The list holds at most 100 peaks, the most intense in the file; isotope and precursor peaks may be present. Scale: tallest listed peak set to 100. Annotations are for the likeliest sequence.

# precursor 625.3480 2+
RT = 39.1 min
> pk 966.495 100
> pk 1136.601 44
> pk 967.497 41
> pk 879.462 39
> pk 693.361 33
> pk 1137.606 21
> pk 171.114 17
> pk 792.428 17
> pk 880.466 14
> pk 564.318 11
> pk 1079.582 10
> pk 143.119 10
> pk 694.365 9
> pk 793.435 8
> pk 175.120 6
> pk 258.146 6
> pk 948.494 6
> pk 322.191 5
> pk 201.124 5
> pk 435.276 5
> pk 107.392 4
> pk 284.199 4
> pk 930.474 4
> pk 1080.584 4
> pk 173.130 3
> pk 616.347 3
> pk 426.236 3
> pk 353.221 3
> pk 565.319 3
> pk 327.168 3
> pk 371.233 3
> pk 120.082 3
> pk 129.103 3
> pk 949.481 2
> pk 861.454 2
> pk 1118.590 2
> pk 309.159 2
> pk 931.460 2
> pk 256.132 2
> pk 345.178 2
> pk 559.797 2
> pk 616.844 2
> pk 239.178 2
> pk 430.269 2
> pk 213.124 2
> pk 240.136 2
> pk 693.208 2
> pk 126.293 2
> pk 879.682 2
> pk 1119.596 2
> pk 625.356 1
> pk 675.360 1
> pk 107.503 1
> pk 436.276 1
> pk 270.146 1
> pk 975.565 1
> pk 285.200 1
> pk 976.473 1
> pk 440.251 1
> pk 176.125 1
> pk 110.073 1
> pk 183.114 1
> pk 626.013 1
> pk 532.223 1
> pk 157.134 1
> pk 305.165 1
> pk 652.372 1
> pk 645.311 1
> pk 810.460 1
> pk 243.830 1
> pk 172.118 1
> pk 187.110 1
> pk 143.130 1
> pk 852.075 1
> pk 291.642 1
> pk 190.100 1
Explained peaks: 120.082 = imm. F | 143.119 = a2 | 171.114 = b2 | 172.118 = b2 13C | 173.130 = internal IS-CO | 175.120 = y1 | 176.125 = y1 13C | 183.114 = internal IS-H2O | 187.110 = internal SV | 201.124 = internal IS | 240.136 = internal GIS-H2O | 258.146 = internal GIS | 284.199 = b3 | 285.200 = b3 13C | 305.165 = y2-NH3 | 322.191 = y2 | 345.178 = internal GISS | 353.221 = b4-H2O | 371.233 = b4 | 435.276 = y3 | 436.276 = y3 13C | 440.251 = b5-H2O | 559.797 = y10-H2O++ | 564.318 = y4 | 565.319 = y4 13C | 616.347 = prec-H2O++ | 616.844 = prec-H2O++ 13C | 693.361 = y5 | 694.365 = y5 13C | 792.428 = y6 | 793.435 = y6 13C | 861.454 = y7-H2O | 879.462 = y7 | 880.466 = y7 13C | 966.495 = y8 | 967.497 = y8 13C | 1079.582 = y9 | 1080.584 = y9 13C | 1118.590 = y10-H2O | 1119.596 = y10-H2O 13C | 1136.601 = y10 | 1137.606 = y10 13C
Hits:
1. IGISSVEELFR | confident, 99%
Mods: none
Elemental formula: C56H92N14O18
Theoretical neutral mass: 1248.6714 Da
Precursor mass error: +8.0 ppm
Matched intensity: 89%
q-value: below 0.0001
Protein: Probable glycine dehydrogenase (decarboxylating) subunit 1 (gcvPA, A0A8S0WHQ8)
Residues: 15-25
Taxon: Acididesulfobacillus acetoxydans
Precursor neutral mass: 1248.681 Da
Order taken from the database: none

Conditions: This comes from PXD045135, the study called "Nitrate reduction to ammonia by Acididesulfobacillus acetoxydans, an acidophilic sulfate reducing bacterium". Species sampled: Acididesulfobacillus acetoxydans. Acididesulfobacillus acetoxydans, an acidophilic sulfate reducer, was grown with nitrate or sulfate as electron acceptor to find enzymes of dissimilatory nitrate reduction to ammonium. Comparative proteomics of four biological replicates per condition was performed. The sample: strain: DSM 29876; material: cells; medium: anoxic basal medium with glycerol and yeast extract; time: mid-exponential phase; treatment: nitrate as electron acceptor (20 mM nitrate). The proteins were cleaved with trypsin. Fragment spectra were generated by HCD and measured on Orbitrap Exploris 480.